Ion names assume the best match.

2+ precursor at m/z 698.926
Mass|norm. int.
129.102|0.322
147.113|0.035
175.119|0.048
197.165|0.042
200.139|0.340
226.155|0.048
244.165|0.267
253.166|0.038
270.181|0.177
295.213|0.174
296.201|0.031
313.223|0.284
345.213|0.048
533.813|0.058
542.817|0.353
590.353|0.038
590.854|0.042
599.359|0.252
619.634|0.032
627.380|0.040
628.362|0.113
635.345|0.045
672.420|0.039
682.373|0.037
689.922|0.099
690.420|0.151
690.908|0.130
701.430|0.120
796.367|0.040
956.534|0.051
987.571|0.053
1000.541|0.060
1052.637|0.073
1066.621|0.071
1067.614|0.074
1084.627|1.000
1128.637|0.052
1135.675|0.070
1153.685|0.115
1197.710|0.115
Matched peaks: 129.102 [y1-H2O]; 147.113 [y1]; 200.139 [b2]; 226.155 [y2-H2O]; 244.165 [y2]; 295.213 [b3-H2O]; 313.223 [b3]; 345.213 [y3]; 533.813 [y10-H2O++]; 542.817 [y10++]; 590.353 [y11-H2O++]; 590.854 [y11-H2O++ 13C]; 599.359 [y11++]; 627.380 [y6]; 689.922 [precursor-H2O++]; 690.420 [precursor-H2O++ 13C]; 987.571 [y9]; 1052.637 [b10]; 1066.621 [y10-H2O]; 1084.627 [y10]; 1135.675 [b11-H2O]; 1153.685 [b11]; 1197.710 [y11]
Possible identities: {"AKLPGFRPGKTPK": 0.99}
Modifications: none | Formula: C65H109N19O15 | Cleavages seen: 7 of 12 | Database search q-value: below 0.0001 | Source protein: Trigger factor (tig, B2UQZ3) | Protein's organism: Akkermansia muciniphila

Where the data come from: Biological source: Akkermansia muciniphila ATCC BAA-835. The proteins underwent trypsin digestion. Instrument: Orbitrap Exploris 480, HCD.